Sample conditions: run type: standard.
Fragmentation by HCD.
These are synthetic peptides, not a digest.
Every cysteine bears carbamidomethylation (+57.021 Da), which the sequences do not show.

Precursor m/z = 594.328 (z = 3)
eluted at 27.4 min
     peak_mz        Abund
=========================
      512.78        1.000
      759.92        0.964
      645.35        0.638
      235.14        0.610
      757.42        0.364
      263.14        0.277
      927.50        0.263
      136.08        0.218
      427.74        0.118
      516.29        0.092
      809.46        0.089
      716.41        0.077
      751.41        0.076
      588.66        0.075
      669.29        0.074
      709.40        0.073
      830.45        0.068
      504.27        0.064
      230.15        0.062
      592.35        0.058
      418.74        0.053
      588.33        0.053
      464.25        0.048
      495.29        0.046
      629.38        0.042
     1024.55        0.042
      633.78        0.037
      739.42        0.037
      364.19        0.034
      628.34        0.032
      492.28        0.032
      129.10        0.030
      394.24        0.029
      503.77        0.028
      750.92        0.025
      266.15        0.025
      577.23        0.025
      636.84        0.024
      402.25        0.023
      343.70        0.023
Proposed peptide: YVTKPPAPPNSLNVQR
Confidence: confident, 99%
Lower-ranked matches: none close
Elemental formula: C80H129N23O23 | Calculated mass: 1779.9632 Da | Intensity explained: 95% | Bond coverage: 12 of 15 | Measured neutral mass: 1779.962 Da | Residues whose order the peaks leave open: V14-R16
Labelled peaks:
* 136.08 = imm(Y)
* 230.15 = int TK
* 235.14 = a2
* 263.14 = b2
* 266.15 = int PPA
* 343.70 = b6^2+
* 364.19 = b3
* 394.24 = int KPPA
* 402.25 = y3
* 418.74 = b8-18^2+
* 427.74 = b8^2+
* 464.25 = y8^2+
* 492.28 = b4
* 503.77 = y9-18^2+
* 504.27 = y9-17^2+
* 512.78 = y9^2+
* 516.29 = y4
* 588.33 = prec-18^3+
* 588.66 = prec-18^3+ iso1
* 629.38 = y5
* 636.84 = y12-17^2+
* 645.35 = y12^2+
* 709.40 = y13^2+
* 716.41 = y6
* 739.42 = b7-18
* 750.92 = y14-18^2+
* 751.41 = y14-17^2+
* 757.42 = b7
* 759.92 = y14^2+
* 809.46 = y15^2+
* 830.45 = y7
* 927.50 = y8
* 1024.55 = y9